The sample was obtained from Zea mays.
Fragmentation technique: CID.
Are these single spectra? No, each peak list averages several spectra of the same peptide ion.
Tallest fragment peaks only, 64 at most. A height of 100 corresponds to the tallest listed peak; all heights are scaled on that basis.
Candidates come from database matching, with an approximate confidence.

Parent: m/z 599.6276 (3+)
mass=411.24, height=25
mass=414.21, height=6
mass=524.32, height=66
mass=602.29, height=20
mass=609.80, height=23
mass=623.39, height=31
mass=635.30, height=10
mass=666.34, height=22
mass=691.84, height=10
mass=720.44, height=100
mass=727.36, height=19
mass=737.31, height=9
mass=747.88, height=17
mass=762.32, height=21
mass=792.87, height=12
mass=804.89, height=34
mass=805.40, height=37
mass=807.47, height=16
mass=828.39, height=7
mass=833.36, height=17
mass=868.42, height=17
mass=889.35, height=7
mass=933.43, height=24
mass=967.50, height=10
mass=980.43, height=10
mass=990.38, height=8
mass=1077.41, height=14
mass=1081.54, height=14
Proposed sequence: GMNYLHNC(+57.02)SPVIVHR (almost certain)
Theoretical neutral mass: 1795.8610 Da
Matched intensity: 70%
Cleavages seen: 11 of 14
Assigned peaks:
- 411.24: y3
- 414.21: internal-YLH
- 524.32: y4
- 609.80: y10^2
- 623.39: y5
- 666.34: y11^2
- 720.44: y6
- 747.88: y12^2
- 804.89: y13^2
- 805.40: y13^2 iso1
- 807.47: y7
- 967.50: y8
- 990.38: b8
- 1077.41: b9
- 1081.54: y9